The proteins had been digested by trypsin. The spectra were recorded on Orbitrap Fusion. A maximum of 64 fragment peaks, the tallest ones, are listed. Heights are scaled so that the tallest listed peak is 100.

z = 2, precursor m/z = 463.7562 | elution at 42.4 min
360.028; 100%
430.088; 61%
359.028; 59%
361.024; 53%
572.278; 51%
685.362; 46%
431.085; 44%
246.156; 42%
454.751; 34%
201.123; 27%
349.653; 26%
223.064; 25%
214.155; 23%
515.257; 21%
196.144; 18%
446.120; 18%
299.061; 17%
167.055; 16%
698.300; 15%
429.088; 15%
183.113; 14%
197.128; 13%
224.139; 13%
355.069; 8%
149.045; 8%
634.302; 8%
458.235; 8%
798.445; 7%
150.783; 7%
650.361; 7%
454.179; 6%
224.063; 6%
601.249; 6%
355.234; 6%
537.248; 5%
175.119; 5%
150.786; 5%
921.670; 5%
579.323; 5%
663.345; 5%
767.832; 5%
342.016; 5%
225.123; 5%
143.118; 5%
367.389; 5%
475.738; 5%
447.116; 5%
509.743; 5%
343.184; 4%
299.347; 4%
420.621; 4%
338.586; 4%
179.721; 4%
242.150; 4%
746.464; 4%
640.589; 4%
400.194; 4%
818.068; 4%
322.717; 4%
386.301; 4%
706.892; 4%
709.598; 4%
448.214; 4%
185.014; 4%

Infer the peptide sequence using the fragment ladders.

Charge 2+ and m/z 463.7562 put the neutral mass of the precursor at 925.498 Da.

y ladder as read from the C-terminus, with water plus a proton (19.018) as the base:
y1 175.119: +156.101 = R
y2 246.156: +71.037 = A
y4 458.235: +212.079 = a gap consistent with D + P
y5 515.257: +57.022 = G
y6 572.278: +57.021 = G
y7 685.362: +113.084 = L/I
y8 798.445: +113.083 = L/I
The gap from the last y ion to the whole peptide (MH+) is 128.06, which corresponds to Q

The b ions, taken from the N-terminus, build up from a proton (1.007):
b2 242.150: +241.143 = a gap consistent with L/I + Q
b3 355.234: +113.084 = L/I

Result: QLLGG[212.079]AR, incomplete where a mass is shown. I and L are not distinguished.

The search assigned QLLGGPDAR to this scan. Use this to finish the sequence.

212.079 Da is PD, whose residues add up to 212.080.
Peptide mass: 925.498 Da (calculated).

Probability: 0.99
Annotated peaks: y(1) at 175.119 | y(2) at 246.156 | y(4) at 458.235 | y(5) at 515.257 | y(6) at 572.278 | y(7) at 685.362 | y(7)^2+ at 343.184 | y(8) at 798.445 | b(2) at 242.150 | b(3) at 355.234 | b(2)-H2O at 224.139 | b(2)-NH3 at 225.123 | b(7)-H2O at 663.345 | a(2) at 214.155 | precursor-H2O^2+ at 454.751